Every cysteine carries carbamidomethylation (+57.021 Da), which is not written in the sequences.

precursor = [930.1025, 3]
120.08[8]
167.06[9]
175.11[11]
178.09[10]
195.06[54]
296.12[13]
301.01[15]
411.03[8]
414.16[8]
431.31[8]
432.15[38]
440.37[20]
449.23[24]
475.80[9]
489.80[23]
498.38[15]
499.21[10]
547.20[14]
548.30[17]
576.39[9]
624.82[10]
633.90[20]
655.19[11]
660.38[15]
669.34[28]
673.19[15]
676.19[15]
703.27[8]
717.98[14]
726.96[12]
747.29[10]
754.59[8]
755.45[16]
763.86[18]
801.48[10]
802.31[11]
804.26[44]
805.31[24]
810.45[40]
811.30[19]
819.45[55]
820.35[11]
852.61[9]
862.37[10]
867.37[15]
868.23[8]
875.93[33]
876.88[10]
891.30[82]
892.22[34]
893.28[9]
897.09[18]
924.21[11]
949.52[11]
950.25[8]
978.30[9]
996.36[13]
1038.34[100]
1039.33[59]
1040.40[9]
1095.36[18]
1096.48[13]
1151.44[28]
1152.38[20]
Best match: GHTDYVHSVVGNAN(+0.98)GQIFSGAEDGTVR - 95%
Precursor mass error: +0.3 ppm | Share of listed intensity explained: 70% | Cleavages seen: 20 of 26 | Source protein: THO complex subunit 6 (thoc6, Q9VTV1) | Position in protein: 153-179 | Taxon: Drosophila melanogaster | Order taken from the database: G1-H2, Y5-V6, H7-S8, G11-N12, G24-V26
Assigned peaks:
175.11 y1
432.15 y4
547.20 y5
676.19 y6
747.29 y7
804.26 y8
891.30 y9
1038.34 y10
1151.44 y11
897.09 y18++
195.06 b2
296.12 b3
411.03 b4
673.19 b6
449.23 b8++
996.36 b9
1095.36 b10
548.30 b10++
633.90 b12++
669.34 b13++
726.96 b14++
755.45 b15++
819.45 b16++
875.93 b17++
949.52 b18++
414.16 y4-H2O
655.19 b6-H2O
978.30 b9-H2O
167.06 a2
924.21 prec-H2O+++
120.08 imm(F)
805.31 y8 M+1
892.22 y9 M+1
1039.33 y10 M+1
1096.48 b10 M+1

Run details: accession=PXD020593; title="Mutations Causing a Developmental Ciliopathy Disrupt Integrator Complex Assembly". Species in the dataset: Drosophila melanogaster and Homo sapiens. Sample details: strain: S2. The peptides come from proteins digested with trypsin. Spectrometer: Orbitrap Fusion. The fragment scans are low resolution (about ±0.5 m/z).